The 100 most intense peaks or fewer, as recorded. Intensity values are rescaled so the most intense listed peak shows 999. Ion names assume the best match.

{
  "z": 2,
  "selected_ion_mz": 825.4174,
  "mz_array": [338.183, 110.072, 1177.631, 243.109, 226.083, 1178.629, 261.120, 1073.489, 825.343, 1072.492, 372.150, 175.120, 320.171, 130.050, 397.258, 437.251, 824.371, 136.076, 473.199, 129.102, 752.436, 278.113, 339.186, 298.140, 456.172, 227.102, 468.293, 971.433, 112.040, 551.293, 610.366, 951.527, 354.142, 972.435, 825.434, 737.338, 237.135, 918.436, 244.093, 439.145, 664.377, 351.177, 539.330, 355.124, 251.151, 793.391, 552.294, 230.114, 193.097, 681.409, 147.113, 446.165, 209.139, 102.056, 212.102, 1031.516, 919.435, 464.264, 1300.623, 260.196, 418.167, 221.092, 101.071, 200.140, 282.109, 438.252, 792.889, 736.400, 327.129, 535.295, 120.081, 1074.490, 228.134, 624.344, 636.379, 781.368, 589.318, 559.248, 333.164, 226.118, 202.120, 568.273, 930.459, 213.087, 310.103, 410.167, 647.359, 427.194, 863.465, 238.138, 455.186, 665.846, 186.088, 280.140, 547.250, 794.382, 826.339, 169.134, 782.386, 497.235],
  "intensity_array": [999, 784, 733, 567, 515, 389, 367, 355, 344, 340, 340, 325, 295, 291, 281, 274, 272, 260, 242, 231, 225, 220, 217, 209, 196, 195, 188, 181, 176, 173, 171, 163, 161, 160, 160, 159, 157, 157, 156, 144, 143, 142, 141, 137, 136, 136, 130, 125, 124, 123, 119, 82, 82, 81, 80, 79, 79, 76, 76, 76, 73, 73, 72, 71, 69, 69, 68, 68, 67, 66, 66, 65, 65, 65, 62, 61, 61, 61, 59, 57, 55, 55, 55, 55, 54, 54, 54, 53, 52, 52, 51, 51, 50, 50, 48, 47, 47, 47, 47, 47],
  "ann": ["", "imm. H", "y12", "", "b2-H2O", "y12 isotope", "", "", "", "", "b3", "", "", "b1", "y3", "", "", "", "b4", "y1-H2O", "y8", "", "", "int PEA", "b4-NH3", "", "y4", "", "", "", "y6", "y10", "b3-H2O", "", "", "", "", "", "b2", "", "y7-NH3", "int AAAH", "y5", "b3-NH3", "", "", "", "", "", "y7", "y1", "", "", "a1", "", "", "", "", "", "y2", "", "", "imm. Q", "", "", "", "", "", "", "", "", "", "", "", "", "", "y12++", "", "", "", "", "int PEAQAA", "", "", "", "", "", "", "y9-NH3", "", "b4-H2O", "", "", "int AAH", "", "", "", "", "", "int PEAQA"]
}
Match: [+42.0106]-SNQTPEAQAAAAAHLK, high, 99%
PTMs: acetylation on the N-terminus
Formula: C69H112N22O25
Calculated monoisotopic mass: 1648.8169 Da
Protein: Vps72/YL1 C-terminal domain-containing protein (NCU06395, Q7S9F2)
Taxon: Neurospora crassa
Observed mass: 1648.820 Da
Order not fixed by the main ion series: P5-E6, A7-Q8

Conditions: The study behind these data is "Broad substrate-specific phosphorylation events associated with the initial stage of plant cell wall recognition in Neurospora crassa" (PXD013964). The analysed material came from Neurospora crassa. Sample conditions: strain: FGSC 2489; genotype: wild type; medium: Vogel's salts, pre-grown on 2% sucrose; treatment: D-galacturonic acid + L-rhamnose; dose: 1 mM each; time: 2 minute. Digested with trypsin. Mass spectrometer used: Q Exactive.